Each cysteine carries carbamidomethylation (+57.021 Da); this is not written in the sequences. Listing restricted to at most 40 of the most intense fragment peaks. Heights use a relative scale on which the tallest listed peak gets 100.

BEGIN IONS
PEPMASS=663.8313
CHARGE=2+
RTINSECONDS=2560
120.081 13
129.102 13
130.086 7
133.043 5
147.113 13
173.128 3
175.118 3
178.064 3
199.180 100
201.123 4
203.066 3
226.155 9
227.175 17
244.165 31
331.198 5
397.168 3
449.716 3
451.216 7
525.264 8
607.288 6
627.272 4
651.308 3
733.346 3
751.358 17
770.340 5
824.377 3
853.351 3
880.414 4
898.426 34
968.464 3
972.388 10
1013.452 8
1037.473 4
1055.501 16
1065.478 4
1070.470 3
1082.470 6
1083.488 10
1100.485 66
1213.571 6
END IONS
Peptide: LISDFPEATSPK with a sodium ion in place of a proton (+21.982 Da); the site is not settled (prob. 0.90)
Protein: Kininogen-1 (Kng1, O08677)
Residues: 619-630
Organism: Mus musculus
Neutral mass: 1325.648 Da
Fragment annotation: 120.08 [immonium F], 129.10 [y1-H2O], 130.09 [y1-NH3], 147.11 [y1], 173.13 [int. IS-CO], 199.18 [a2], 201.12 [int. IS], 203.07 [int. SD], 226.16 [y2-H2O], 227.18 [b2], 244.17 [y2], 331.20 [y3], 449.72 [y8++], 607.29 [y11++], 733.35 [y7-H2O], 751.36 [y7], 824.38 [b7], 880.41 [y8-H2O], 898.43 [y8], 1013.45 [y9], 1055.50 [a10], 1065.48 [b10-H2O], 1082.47 [y10-H2O], 1083.49 [b10], 1100.49 [y10], 1213.57 [y11]

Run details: The sample analysed here came from Mus musculus. Recorded for this sample: strain: CD1; material: plasma; extract: heparin-bound fraction; health: normal pancreas. Proteolysis: trypsin. The mass spectrometer used for acquisition was Q Exactive.